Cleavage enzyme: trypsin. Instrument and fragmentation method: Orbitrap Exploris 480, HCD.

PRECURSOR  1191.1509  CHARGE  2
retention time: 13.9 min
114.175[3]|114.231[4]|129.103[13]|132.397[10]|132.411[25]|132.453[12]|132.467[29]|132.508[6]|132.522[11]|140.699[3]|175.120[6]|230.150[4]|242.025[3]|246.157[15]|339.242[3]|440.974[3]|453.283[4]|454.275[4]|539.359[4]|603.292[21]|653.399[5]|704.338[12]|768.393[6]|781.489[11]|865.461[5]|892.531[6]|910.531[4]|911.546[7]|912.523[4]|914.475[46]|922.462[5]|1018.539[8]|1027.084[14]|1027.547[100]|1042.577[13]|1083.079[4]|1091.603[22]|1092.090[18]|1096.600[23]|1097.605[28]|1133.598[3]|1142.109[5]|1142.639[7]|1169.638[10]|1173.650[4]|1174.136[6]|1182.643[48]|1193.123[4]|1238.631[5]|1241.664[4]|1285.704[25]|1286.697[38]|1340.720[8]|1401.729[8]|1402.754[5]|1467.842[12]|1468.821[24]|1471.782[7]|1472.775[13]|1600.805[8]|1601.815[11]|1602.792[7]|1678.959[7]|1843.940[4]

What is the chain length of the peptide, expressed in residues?
Residue count: 22.

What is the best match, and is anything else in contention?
{"VTKPINKEADGSVKPITPMEAR": 0.99}

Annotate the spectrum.
* 1182.643 = parent-NH3^2
* 914.475 = y8
* 1286.697 = y12 isotope
* 1097.605 = b10 isotope
* 1285.704 = y12
* 1096.600 = b10
* 603.292 = y5
* 246.157 = y2
* 1042.577 = y9
* 1472.775 = y14 isotope
* 1467.842 = b14
* 704.338 = y6
* 1601.815 = y15 isotope
* 781.489 = b7
* 1600.805 = y15
* 1018.539 = y19-NH3^2
* 1471.782 = y14
* 892.531 = b8-H2O
* 175.120 = y1
* 653.399 = b6
* 453.283 = internal-KPIN
* 910.531 = b8
* 539.359 = b5
* 339.242 = internal-KPI

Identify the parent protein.
DNA-directed RNA polymerase (rpoB2, Q6LXJ0, Methanococcus maripaludis), residues 59 to 80.

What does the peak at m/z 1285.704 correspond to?
Identity of m/z 1285.704: y12 - the last 12 residues (GSVKPITPMEAR), charge 1+.